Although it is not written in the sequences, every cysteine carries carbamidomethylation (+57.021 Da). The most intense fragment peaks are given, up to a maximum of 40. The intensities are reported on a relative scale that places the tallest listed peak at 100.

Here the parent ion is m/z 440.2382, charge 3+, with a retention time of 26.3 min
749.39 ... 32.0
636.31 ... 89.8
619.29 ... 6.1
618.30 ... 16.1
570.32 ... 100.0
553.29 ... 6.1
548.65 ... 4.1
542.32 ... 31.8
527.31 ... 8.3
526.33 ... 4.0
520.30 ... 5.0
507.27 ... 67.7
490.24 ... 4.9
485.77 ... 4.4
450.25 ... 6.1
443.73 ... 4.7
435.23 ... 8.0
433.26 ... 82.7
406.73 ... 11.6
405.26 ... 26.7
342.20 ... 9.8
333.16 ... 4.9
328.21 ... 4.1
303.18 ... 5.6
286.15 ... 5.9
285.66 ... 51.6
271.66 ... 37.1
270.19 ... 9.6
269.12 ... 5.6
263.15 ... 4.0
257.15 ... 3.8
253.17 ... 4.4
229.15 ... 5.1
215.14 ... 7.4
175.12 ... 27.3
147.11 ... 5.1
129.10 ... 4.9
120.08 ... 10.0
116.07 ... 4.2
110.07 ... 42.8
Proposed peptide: RLYHLEGFQR, confident
Precursor mass error: -1.1 ppm | Matched intensity: 85% | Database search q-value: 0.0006 | From protein: PH and SEC7 domain-containing protein 2 (PSD2, Q9BQI7) | Taxon: Homo sapiens | Neutral mass: 1317.693 Da | Order not shown by the fragments: R1-L2
Assigned peaks: y1 +R (175.12) | y2 +Q (303.18) | y3 +F (450.25) | y4 +G (507.27) | y5 +E (636.31) | y6 +L (749.39) | y7++ +H (443.73) | b2 +RL (270.19) | b3 +Y (433.26) | b4 +H (570.32) | b4++ (285.66) | b5++ +L (342.20) | b6++ +E (406.73) | b7++ +G (435.23) | y2-NH3 (286.15) | y4-NH3 (490.24) | y5-H2O (618.30) | b2-NH3 (253.17) | b4-NH3 (553.29) | a3 (405.26) | a4 (542.32) | int. GFQ (333.16) | imm. H (110.07) | imm. F (120.08)

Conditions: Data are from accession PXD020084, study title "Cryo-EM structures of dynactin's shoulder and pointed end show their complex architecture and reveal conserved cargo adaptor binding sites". The origin of the sample is Homo sapiens. The sample was digested using trypsin. Instrument: Orbitrap Fusion Lumos.